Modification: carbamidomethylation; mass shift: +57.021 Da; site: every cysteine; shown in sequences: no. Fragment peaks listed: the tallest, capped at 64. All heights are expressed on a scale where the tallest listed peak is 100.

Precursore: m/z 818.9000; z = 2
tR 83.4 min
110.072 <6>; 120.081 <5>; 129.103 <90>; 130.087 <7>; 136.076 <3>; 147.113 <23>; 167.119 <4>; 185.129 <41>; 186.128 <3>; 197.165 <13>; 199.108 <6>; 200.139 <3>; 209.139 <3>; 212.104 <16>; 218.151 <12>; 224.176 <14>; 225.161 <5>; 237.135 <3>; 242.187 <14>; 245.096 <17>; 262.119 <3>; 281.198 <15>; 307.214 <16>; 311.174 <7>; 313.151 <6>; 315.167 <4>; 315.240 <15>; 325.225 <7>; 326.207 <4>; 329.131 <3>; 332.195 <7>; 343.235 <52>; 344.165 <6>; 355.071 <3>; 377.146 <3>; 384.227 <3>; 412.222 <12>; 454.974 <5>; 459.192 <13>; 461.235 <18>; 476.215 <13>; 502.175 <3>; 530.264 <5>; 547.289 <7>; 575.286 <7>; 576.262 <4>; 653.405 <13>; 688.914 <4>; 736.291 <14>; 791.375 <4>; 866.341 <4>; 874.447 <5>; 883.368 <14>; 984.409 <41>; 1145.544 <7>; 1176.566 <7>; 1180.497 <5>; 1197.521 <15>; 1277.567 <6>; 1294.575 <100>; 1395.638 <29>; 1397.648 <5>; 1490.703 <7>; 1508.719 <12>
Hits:
1. KITPNVTFCDENAK: probable, 90%
PTMs: only the fixed ones | Elemental formula: C70H113N19O24S | Error: -4.4 ppm | Taxon: Homo sapiens | Neutral mass: 1635.785 Da
Ion assignments:
110.072 <6> none; 120.081 <5> imm(F); 129.103 <90> y1-H2O; 130.087 <7> y1-NH3; 136.076 <3> none; 147.113 <23> y1; 167.119 <4> none; 185.129 <41> none; 186.128 <3> none; 197.165 <13> none; 199.108 <6> internal TP; 200.139 <3> y2-H2O; 209.139 <3> none; 212.104 <16> internal PN; 218.151 <12> y2; 224.176 <14> b2-H2O; 225.161 <5> b2-NH3; 237.135 <3> none; 242.187 <14> b2; 245.096 <17> none; 262.119 <3> none; 281.198 <15> none; 307.214 <16> none; 311.174 <7> internal PNV; 313.151 <6> internal TPN; 315.167 <4> y3-NH3; 315.240 <15> a3; 325.225 <7> b3-H2O; 326.207 <4> b3-NH3; 329.131 <3> none; 332.195 <7> y3; 343.235 <52> b3; 344.165 <6> none; 355.071 <3> none; 377.146 <3> none; 384.227 <3> none; 412.222 <12> internal TPNV; 454.974 <5> none; 459.192 <13> none; 461.235 <18> y4; 476.215 <13> none; 502.175 <3> none; 530.264 <5> none; 547.289 <7> none; 575.286 <7> none; 576.262 <4> y5; 653.405 <13> b6; 688.914 <4> none; 736.291 <14> y6; 791.375 <4> none; 866.341 <4> y7-NH3; 874.447 <5> none; 883.368 <14> y7; 984.409 <41> y8; 1145.544 <7> none; 1176.566 <7> b10; 1180.497 <5> y10-NH3; 1197.521 <15> y10; 1277.567 <6> y11-NH3; 1294.575 <100> y11; 1395.638 <29> y12; 1397.648 <5> none; 1490.703 <7> b13; 1508.719 <12> y13

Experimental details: Organism: Homo sapiens. Sample details: strain: HEK293T; material: cells; method: Q Exactive, data-dependent MS/MS. Proteolysis: trypsin. Fragmentation mode: HCD.